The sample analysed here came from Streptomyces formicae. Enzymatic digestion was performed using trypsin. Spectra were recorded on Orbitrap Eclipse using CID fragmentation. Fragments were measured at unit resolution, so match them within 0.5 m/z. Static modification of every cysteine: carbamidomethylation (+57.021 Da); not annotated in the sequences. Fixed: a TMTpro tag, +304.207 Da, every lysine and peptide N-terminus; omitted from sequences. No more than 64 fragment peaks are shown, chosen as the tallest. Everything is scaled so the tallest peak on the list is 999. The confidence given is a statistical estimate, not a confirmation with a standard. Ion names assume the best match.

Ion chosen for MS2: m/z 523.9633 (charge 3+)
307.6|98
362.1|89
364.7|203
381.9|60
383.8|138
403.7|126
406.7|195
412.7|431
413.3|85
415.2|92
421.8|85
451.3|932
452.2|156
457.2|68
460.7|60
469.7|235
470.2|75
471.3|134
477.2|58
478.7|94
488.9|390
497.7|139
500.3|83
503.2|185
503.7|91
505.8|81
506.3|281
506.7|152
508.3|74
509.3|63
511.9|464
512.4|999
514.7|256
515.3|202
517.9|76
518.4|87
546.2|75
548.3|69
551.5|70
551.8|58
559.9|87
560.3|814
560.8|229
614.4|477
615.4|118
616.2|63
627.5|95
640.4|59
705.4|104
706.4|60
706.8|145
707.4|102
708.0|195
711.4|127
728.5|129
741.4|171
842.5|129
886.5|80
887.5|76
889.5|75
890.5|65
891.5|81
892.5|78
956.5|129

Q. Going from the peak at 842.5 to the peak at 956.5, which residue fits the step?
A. The match is asparagine (N): gap 114.0, residue mass 114.0.

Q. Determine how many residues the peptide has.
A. Residue count: 8.

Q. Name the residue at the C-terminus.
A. K, that is, lysine.

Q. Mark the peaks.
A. y1 +K 451.3 | y2 +Y 614.4 | y3 +N 728.5 | y3^2 364.7 | y4^2 +T 415.2 | y7^2 +TST 559.9 | b3 +FTS 640.4 | b4 +T 741.4 | b5 +T 842.5 | b5^2 421.8 | b6 +N 956.5 | b6^2 478.7 | y3-NH3 711.4 | b5-H2O^2 412.7 | b6-H2O^2 469.7 | y2 M+1 615.4

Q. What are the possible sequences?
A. {"FTSTTNYK": "99%"}

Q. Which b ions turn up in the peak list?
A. b3, b4, b5 and b6.